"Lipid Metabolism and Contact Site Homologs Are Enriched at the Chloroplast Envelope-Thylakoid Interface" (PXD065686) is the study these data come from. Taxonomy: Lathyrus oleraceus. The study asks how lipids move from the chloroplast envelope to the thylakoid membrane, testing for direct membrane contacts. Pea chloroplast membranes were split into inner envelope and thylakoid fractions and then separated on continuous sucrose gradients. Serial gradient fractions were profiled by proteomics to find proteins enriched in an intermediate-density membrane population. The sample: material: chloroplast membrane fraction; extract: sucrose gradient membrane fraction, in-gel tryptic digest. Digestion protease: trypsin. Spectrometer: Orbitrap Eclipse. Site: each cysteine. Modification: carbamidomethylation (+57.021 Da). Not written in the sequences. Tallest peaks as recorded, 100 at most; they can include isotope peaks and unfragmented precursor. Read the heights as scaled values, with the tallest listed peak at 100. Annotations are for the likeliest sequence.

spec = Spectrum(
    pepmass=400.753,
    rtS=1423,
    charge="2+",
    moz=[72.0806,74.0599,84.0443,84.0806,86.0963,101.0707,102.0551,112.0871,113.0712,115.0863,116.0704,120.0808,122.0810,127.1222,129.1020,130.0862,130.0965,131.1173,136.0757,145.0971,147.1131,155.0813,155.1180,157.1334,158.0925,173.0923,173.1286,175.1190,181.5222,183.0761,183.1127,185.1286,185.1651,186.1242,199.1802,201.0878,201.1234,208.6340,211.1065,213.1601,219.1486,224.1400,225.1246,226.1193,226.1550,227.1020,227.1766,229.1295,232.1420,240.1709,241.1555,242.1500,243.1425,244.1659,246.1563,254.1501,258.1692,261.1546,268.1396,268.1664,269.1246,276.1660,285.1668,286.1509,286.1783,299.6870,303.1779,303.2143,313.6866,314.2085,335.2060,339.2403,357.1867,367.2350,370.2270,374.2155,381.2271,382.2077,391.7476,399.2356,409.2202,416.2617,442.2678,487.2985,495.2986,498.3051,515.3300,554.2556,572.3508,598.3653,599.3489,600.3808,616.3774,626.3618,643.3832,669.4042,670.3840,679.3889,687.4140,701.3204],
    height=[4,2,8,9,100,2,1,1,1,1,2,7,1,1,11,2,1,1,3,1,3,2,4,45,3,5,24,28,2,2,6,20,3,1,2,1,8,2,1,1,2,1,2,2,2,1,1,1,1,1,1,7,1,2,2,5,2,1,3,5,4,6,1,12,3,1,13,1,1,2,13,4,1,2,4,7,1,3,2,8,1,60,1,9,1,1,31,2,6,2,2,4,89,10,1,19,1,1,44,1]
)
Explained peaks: 175.12 y1 +R, 303.18 y2 +Q, 416.26 y3 +I, 515.33 y4 +V, 258.17 y4(2+), 616.38 y5 +T, 687.41 y6 +A, 185.13 b2 +LA, 286.18 b3 +T, 158.09 y1-NH3, 285.17 y2-H2O, 286.15 y2-NH3, 498.31 y4-NH3, 598.37 y5-H2O, 599.35 y5-NH3, 299.69 y5-H2O(2+), 669.40 y6-H2O, 670.38 y6-NH3, 335.21 y6-H2O(2+), 268.17 b3-H2O, 367.24 b4-H2O, 157.13 a2, 391.75 precursor-H2O(2+), 145.10 internal-AT-CO, 155.08 internal-AT-H2O, 173.09 internal-AT, 173.13 internal-TV-CO, 183.11 internal-TV-H2O, 185.17 internal-VI-CO, 201.12 internal-TV, 213.16 internal-VI, 242.15 internal-IQ, 314.21 internal-TVI, 442.27 internal-TVIQ, 72.08 Imm-V, 74.06 Imm-T, 84.04 Imm-Q-NH3, 86.10 Imm-L/I, 101.07 Imm-Q, 112.09 Imm-R-NH3
Best match: LATVIQR, 99%
Chemical formula: C35H65N11O10
Cleavages seen: 6 of 6
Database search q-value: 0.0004